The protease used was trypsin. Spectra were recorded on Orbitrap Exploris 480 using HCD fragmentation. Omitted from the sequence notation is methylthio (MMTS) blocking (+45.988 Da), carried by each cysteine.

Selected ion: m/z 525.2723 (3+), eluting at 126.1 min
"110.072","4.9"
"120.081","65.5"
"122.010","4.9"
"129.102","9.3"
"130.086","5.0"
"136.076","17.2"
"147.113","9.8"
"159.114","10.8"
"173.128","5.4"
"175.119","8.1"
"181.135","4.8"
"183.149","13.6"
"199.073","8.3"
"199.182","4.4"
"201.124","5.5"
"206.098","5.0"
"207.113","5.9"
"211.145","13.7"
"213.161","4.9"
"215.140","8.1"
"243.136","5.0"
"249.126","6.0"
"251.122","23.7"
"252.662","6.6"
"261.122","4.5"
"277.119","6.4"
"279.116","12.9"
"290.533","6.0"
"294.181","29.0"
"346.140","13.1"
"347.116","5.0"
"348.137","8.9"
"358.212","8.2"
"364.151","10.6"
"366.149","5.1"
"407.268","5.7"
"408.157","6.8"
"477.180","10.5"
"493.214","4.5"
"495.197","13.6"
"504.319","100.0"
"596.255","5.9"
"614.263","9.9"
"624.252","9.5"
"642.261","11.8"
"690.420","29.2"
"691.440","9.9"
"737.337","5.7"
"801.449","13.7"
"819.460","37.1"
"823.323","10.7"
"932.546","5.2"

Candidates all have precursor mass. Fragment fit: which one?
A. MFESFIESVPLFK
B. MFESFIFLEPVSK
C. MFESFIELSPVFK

A.

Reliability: 0.99
Peak annotations: 120.08 is imm. F, 129.10 is y1-H2O, 130.09 is y1-NH3, 147.11 is y1, 183.15 is internal PL-CO, 211.15 is internal PL, 215.14 is internal IE-CO, 243.14 is internal IE, 249.13 is internal FE-CO, 251.12 is a2, 252.66 is y4^2, 277.12 is internal FE, 279.12 is b2, 294.18 is y2, 346.14 is internal FES-H2O, 358.21 is internal PLF, 364.15 is internal FES, 407.27 is y3, 408.16 is b3, 477.18 is b4-H2O, 495.20 is b4, 504.32 is y4, 614.26 is a5, 624.25 is b5-H2O, 642.26 is b5, 690.42 is y6, 737.34 is b6-H2O, 801.45 is y7-H2O, 819.46 is y7, 932.55 is y8